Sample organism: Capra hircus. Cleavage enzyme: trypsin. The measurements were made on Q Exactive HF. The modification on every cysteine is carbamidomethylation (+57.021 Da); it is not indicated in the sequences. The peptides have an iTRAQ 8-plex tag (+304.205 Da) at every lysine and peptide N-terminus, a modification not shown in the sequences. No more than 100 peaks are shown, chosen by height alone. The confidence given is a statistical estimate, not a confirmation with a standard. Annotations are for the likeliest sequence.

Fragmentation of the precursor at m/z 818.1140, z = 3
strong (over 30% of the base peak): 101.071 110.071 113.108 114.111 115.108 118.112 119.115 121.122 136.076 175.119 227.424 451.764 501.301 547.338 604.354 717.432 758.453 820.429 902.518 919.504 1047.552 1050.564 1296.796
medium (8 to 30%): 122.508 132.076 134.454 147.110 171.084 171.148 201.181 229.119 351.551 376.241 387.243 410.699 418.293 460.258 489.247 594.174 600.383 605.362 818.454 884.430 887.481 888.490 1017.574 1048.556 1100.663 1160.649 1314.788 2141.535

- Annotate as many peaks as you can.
  175.119 is y1 +R; 600.383 is y6; 758.453 is y8 +AS; 887.481 is y9 +E; 1050.564 is y10 +Y; 418.293 is b1 +L; 547.338 is b2 +E; 604.354 is b3 +G; 820.429 is b5 +SE; 919.504 is b6 +V; 1047.552 is b7 +Q; 1160.649 is b8 +L; 101.071 is imm Q; 136.076 is imm Y; 113.108 is reporter; 114.111 is reporter; 115.108 is reporter; 118.112 is reporter; 119.115 is reporter; 121.122 is reporter; 605.362 is b3+i; 888.490 is y9+i; 1048.556 is b7+i

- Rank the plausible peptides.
  LEGSEVQLLEYEASAAGLIR
Certainty: 99%

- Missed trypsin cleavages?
  No missed sites.

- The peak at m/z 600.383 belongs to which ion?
  m/z 600.383 corresponds to y6, i.e. the last 6 residues (AAGLIR), charge 1+.

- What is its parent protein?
  Bardet-Biedl syndrome 1 protein (A0A8C2RDE4), residues 328 to 347; the same sequence is also encoded elsewhere (other genes: 1).